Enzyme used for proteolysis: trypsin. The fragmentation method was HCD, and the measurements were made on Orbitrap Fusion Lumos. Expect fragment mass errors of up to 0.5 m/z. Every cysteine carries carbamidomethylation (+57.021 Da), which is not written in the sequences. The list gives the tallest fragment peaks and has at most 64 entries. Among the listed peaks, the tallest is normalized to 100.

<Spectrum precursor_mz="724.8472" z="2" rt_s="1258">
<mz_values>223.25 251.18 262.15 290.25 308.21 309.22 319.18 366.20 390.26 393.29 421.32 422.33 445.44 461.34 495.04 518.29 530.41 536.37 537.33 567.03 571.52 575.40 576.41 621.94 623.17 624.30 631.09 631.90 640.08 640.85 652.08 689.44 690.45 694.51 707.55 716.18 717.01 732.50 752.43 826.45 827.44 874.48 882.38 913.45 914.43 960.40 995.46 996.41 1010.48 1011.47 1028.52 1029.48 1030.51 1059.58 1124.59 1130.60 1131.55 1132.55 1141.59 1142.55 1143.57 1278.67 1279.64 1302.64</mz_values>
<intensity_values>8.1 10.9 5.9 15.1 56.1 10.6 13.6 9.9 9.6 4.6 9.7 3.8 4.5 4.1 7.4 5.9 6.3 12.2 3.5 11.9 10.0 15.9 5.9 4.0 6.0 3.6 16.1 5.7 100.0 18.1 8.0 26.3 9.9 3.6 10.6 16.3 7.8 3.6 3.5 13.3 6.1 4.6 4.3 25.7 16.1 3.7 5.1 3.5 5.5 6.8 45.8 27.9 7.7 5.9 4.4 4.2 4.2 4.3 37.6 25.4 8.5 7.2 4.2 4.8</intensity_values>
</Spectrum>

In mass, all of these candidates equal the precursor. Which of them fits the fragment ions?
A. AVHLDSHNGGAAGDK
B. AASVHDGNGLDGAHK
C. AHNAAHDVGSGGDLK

Choice A, AVHLDSHNGGAAGDK. b and y ions that find a matching peak: 25 for A, 7 for B and 9 for C.

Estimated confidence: 99%
Ions assigned:
- y13^2+, 640.08
- b3, 308.21
- y11, 1028.52
- y12, 1141.59
- y11 isotope, 1029.48
- y8 or y14^2+, 689.44
- y10, 913.45
- y12 isotope, 1142.55
- parent-18^2+, 716.18
- y13-18^2+, 631.09
- y7, 575.40
- b3-18, 290.25
- y3, 319.18
- y9, 826.45
- b5, 536.37
- y12^2+, 571.52
- b4, 421.32
- y4, 390.26
- b14^2+, 652.08
- y13, 1278.67
- y11-17, 1011.47
- y9 isotope, 827.44
- b11, 1059.58
- y2, 262.15
- y7 isotope, 576.41
- y11-18, 1010.48
- b14, 1302.64
- a4, 393.29
- b8, 874.48
- y12-17, 1124.59
- b12, 1130.60
- y13 isotope, 1279.64
- y5, 461.34
- b4 isotope, 422.33
- a7, 732.50
- b5 isotope, 537.33